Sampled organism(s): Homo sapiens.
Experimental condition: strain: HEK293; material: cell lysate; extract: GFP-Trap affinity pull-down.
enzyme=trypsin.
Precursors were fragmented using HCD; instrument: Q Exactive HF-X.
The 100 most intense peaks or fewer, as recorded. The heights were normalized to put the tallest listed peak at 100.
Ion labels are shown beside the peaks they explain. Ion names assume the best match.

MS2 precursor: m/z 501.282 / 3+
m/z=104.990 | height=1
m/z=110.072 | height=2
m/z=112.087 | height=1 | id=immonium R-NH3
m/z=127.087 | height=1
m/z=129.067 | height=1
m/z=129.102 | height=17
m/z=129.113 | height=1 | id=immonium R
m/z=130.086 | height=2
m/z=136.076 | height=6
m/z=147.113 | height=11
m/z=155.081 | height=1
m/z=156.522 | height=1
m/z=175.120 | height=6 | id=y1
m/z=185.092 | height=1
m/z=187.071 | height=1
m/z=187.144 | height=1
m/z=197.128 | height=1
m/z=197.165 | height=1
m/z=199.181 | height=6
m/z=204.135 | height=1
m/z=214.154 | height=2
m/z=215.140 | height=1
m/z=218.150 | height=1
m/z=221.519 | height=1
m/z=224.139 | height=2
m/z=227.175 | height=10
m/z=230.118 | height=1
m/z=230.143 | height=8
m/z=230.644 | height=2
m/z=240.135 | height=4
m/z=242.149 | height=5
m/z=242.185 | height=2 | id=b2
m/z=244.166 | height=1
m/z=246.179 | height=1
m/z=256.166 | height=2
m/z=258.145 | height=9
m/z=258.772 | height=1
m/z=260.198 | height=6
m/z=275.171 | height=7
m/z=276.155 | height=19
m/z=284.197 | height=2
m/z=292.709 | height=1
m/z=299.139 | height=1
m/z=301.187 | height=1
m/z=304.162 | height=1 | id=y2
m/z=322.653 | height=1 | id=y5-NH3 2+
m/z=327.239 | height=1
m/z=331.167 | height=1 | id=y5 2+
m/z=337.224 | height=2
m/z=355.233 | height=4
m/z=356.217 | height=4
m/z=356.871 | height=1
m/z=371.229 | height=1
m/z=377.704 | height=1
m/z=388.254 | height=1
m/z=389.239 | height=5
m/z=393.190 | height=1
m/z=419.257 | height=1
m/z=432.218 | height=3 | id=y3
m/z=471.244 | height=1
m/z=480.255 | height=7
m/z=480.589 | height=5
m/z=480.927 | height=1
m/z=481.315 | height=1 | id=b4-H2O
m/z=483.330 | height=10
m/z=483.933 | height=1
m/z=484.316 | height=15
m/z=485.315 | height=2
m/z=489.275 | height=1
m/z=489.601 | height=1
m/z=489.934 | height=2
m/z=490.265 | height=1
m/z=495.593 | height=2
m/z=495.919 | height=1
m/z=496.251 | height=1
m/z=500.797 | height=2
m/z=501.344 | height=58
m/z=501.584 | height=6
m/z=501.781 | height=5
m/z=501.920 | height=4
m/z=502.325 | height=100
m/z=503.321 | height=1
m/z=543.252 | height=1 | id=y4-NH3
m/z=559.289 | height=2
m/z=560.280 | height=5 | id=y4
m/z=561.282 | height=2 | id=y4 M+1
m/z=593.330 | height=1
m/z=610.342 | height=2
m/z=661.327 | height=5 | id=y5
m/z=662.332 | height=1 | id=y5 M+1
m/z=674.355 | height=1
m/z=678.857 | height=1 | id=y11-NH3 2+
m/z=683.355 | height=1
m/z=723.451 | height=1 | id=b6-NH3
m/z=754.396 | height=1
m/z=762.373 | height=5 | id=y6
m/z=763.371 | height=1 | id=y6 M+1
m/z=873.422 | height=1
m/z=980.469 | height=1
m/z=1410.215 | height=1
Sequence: KLKEIQTTQQER
Assignment confidence: strong
Modified residues: none | Monoisotopic mass: 1500.8260 Da | Intensity explained: 9% | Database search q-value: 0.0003 | From protein: Mitotic checkpoint serine/threonine-protein kinase BUB1 beta (BUB1B, O60566) | Organism: Homo sapiens | Observed mass: 1500.824 Da | Residues the ladder does not order: K1-L2, K3-Q6